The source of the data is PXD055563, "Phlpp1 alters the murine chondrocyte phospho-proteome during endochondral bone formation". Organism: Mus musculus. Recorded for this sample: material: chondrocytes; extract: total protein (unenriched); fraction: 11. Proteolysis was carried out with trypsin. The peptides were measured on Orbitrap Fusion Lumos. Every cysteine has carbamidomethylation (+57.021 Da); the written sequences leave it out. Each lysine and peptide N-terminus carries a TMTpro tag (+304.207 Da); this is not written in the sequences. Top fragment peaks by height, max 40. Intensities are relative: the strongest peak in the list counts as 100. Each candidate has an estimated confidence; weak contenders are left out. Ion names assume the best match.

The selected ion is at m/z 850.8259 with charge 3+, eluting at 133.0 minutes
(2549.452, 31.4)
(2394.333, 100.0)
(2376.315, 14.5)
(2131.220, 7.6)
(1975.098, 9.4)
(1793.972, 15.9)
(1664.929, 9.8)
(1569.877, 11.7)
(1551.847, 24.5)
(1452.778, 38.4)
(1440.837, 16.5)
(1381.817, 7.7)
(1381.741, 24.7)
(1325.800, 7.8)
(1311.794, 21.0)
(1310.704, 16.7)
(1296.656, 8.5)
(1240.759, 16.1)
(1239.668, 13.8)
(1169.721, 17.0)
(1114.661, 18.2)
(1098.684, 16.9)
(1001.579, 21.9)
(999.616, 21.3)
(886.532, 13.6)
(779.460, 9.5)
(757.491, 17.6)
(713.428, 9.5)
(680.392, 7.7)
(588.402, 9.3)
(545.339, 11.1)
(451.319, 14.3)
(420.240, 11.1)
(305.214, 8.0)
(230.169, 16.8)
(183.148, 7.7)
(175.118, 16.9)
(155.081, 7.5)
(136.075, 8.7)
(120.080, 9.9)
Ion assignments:
175.12	y1 +R
545.34	y5
757.49	y7 +LV
886.53	y8 +E
999.62	y9 +L
1098.68	y10 +V
1169.72	y11 +A
1240.76	y12 +A
1311.79	y13 +A
1440.84	y14 +E
1569.88	y15 +E
2131.22	y17 +EK
420.24	b1 +D
1239.67	b5
1310.70	b6 +A
1381.74	b7 +A
1452.78	b8 +A
1551.85	b9 +V
1664.93	b10 +L
1793.97	b11 +E
305.21	cleaved tag
Proposed sequence: DEKEEAAAVLELVGSILR, probability 0.99
Modifications: only the fixed ones; Chemical formula: C100[13C]14H194N24[15N]4O36; Monoisotopic mass: 2549.4562 Da; Precursor mass error: -0.1 ppm; Explained intensity: 52%; Bond coverage: 12 of 17; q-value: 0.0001; Protein: Speckle targeted PIP5K1A-regulated poly(A) polymerase (Tut1, Q8R3F9); Order not fixed by the main ion series: E2-K3, L12-V13, G14-L17